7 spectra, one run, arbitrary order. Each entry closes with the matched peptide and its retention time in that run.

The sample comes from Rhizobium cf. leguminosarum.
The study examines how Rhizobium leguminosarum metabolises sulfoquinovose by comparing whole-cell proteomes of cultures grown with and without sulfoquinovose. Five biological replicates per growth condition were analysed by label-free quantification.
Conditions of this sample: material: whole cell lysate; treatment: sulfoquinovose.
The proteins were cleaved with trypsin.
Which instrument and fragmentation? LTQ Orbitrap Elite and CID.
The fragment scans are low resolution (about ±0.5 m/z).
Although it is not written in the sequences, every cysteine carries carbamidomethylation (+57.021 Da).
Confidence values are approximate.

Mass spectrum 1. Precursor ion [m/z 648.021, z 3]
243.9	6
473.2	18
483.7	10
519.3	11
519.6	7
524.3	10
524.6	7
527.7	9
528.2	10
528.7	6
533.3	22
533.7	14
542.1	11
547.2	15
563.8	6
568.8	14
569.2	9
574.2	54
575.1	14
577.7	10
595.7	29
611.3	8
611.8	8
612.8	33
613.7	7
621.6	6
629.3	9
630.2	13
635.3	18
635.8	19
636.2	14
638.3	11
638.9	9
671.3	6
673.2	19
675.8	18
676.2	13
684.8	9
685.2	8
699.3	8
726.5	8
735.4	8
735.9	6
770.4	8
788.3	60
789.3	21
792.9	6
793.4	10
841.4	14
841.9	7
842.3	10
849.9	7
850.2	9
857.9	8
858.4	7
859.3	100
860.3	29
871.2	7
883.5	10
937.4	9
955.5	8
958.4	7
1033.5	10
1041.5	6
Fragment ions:
859.3 y8
788.3 y7
574.2 y5
860.3 y8 isotope
533.3 b11-H2O++
789.3 y7 isotope
635.8 b13++
673.2 y6
675.8 b14-H2O++
473.2 y4
568.8 b12-H2O++
575.1 y5 isotope
542.1 b11++
577.7 b12++
793.4 b16++
883.5 b9
483.7 b10-H2O++
684.8 b14++
735.4 b15++
699.3 b7
726.5 b15-H2O++
849.9 b17++
958.4 y9
1041.5 y10-H2O
671.3 a7
Candidate: LKEGTGILATVADVTDNPK
Confidence in the match: almost certain
Retention time: 66.3 min

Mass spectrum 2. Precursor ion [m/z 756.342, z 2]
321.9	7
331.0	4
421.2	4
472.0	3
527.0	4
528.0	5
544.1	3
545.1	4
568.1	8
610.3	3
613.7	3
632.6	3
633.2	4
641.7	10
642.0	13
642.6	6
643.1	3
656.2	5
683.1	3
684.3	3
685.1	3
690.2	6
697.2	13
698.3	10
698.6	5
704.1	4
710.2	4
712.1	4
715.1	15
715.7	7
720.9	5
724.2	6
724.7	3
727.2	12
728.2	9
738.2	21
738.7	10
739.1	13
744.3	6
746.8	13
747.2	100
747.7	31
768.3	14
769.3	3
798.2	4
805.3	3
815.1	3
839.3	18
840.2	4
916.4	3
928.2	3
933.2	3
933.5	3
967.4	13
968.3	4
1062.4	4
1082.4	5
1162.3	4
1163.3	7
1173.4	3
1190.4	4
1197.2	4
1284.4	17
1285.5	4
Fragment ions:
747.2 parent-H2O++
839.3 y7
1284.4 y11
768.3 y6
697.2 y5
967.4 y8
727.2 b7-NH3
568.1 y4
744.3 b7
528.0 b5-NH3
1082.4 y9
656.2 b6-NH3
798.2 b8-NH3
1285.5 y11 isotope
545.1 b5
1162.3 a11
421.2 y3
968.3 y8 isotope
840.2 y7 isotope
527.0 b5-H2O
1190.4 b11
1173.4 b11-NH3
815.1 b8
769.3 y6 isotope
Candidate: QVSDDQAAEM[Oxidation]VFR
Confidence in the match: almost certain
Retention time: 56.6 min

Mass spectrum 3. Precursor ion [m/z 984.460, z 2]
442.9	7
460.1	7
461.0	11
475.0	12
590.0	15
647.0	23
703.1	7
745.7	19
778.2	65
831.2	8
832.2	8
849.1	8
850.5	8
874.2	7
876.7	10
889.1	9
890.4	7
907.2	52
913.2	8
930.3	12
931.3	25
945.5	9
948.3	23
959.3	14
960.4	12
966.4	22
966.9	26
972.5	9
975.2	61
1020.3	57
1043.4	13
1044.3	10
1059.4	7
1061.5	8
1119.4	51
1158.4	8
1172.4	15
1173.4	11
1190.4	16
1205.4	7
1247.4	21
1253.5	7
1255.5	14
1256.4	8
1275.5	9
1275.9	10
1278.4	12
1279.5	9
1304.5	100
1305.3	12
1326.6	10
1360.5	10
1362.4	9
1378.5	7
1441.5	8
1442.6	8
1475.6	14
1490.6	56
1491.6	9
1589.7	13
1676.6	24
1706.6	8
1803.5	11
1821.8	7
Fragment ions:
1304.5 y12
778.2 y7
975.2 parent-H2O++
1020.3 y9
1490.6 y13
907.2 y8
1119.4 y10
931.3 b8-NH3
1676.6 y15
647.0 b5-NH3
948.3 b8
1247.4 y11 or b11
745.7 y13++
1190.4 b10
1172.4 b10-H2O
590.0 y5
1475.6 b13-H2O
1043.4 b9-H2O
1589.7 y14
1305.3 y12 isotope
475.0 y4
930.3 b8-H2O
1803.5 b16-H2O
461.0 b4-NH3
1360.5 b12-H2O
1491.6 y13 isotope
889.1 y8-H2O
832.2 b7-NH3
1706.6 b15
1061.5 b9
831.2 b7-H2O
1378.5 b12
460.1 b4-H2O
Candidate: QYSVWGQVIEGMDNVDK
Confidence in the match: almost certain
Retention time: 91.9 min

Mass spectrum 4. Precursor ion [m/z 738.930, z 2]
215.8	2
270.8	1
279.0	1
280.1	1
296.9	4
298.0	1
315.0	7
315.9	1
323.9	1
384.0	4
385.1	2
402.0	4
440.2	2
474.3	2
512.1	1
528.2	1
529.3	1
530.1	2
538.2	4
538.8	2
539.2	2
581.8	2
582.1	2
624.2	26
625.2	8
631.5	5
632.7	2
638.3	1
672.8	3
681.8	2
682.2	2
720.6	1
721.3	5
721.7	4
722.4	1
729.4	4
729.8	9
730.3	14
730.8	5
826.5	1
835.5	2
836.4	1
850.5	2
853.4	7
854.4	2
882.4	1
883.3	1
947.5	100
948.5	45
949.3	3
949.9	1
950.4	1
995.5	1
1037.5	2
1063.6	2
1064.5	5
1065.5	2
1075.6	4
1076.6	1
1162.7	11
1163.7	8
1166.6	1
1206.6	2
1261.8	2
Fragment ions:
947.5 y9
948.5 y9 isotope
624.2 y6
1162.7 y11
729.8 parent-H2O++
625.2 y6 isotope
1163.7 y11 isotope
853.4 b8
315.0 b3
631.5 y12++
538.2 y10++
402.0 b4
1075.6 y10
384.0 b4-H2O
296.9 b3-H2O
530.1 b5
854.4 b8 isotope
581.8 y11++
1076.6 y10 isotope
Candidate: NTVSKPIIPSPAPR
Confidence in the match: almost certain
Retention time: 31.6 min

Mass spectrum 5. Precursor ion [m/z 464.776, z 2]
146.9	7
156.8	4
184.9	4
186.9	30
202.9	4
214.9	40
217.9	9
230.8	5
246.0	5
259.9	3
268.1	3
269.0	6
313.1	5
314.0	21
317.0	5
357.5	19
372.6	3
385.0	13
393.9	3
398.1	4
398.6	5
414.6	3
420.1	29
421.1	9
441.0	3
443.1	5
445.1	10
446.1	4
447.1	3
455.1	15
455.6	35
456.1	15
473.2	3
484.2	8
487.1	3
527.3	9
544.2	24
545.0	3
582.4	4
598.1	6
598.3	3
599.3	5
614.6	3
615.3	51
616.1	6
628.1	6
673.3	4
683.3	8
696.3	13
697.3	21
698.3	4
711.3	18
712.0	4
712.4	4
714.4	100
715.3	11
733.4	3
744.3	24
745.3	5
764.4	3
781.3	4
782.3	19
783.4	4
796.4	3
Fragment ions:
714.4 y7
615.3 y6
214.9 b2
455.6 parent-H2O++
186.9 a2
544.2 y5
697.3 y7-NH3
314.0 b3
357.5 y7++
782.3 b8
696.3 y7-H2O
385.0 b4
715.3 y7 isotope
445.1 y4
527.3 y5-NH3
683.3 b7
484.2 b5
146.9 y1
616.1 y6 isotope
246.0 y2
317.0 y3
783.4 b8 isotope
698.3 y7-NH3 isotope
598.3 y6-NH3
764.4 b8-H2O
796.4 y8-NH3
545.0 y5 isotope
Candidate: DVVAVQAVK
Confidence in the match: almost certain
Retention time: 32.3 min

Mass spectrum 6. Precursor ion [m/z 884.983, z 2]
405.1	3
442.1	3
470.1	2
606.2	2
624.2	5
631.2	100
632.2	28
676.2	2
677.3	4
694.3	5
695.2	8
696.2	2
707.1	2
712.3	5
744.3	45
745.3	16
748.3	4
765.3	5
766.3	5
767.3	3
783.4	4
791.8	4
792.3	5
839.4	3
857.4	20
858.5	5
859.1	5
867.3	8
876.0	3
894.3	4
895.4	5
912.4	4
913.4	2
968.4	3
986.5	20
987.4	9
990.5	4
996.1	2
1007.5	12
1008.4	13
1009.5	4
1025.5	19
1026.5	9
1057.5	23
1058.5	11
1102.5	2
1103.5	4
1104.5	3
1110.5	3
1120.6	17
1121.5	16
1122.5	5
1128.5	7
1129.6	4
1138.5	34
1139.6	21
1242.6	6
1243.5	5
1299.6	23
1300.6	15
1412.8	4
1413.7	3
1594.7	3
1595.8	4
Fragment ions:
631.2 y5
744.3 y6
1138.5 b12
632.2 y5 isotope
1057.5 y9
1299.6 y12
1139.6 b12 isotope
857.4 y7
986.5 y8
1025.5 b11
1120.6 b12-H2O
745.3 y6 isotope
1300.6 y12 isotope
1008.4 b11-NH3
1007.5 b11-H2O
1058.5 y9 isotope
987.4 y8 isotope
1026.5 b11 isotope
695.2 b8-NH3
1128.5 y10
1242.6 y11
624.2 b7-NH3
765.3 b9-H2O
858.5 y7 isotope
712.3 b8
895.4 b10-NH3
1243.5 y11 isotope
694.3 b8-H2O
912.4 b10
1129.6 y10 isotope
894.3 b10-H2O
1412.8 y13
791.8 y15++
1009.5 b11-NH3 isotope
783.4 b9
1413.7 y13 isotope
1594.7 b16
968.4 y8-H2O
839.4 y7-H2O
405.1 y3
876.0 parent-H2O++
913.4 b10 isotope
470.1 b5
696.2 b8-NH3 isotope
Candidate: SVGLLGNAAEILPEMVR
Confidence in the match: almost certain
Retention time: 104.2 min

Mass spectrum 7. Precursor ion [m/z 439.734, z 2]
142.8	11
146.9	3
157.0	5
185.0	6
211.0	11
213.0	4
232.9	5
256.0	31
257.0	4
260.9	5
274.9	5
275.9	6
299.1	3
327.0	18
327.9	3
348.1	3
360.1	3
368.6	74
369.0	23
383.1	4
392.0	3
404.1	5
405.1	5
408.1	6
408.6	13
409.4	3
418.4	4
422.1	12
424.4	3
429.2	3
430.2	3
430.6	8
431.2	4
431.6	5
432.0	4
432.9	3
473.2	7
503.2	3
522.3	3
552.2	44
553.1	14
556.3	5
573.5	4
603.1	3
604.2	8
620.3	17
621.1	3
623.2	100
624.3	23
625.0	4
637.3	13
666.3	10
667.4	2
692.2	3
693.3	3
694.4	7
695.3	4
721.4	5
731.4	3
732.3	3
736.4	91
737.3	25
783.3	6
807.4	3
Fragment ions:
623.2 y5
736.4 y6
368.6 y6++
552.2 y4
256.0 b3
737.3 y6 isotope
624.3 y5 isotope
327.0 b4
553.1 y4 isotope
142.8 b2
430.6 parent-H2O++
275.9 y2
807.4 y7
732.3 b7
146.9 y1
603.1 b6
Candidate: AAIAFEEK
Confidence in the match: almost certain
Retention time: 29.9 min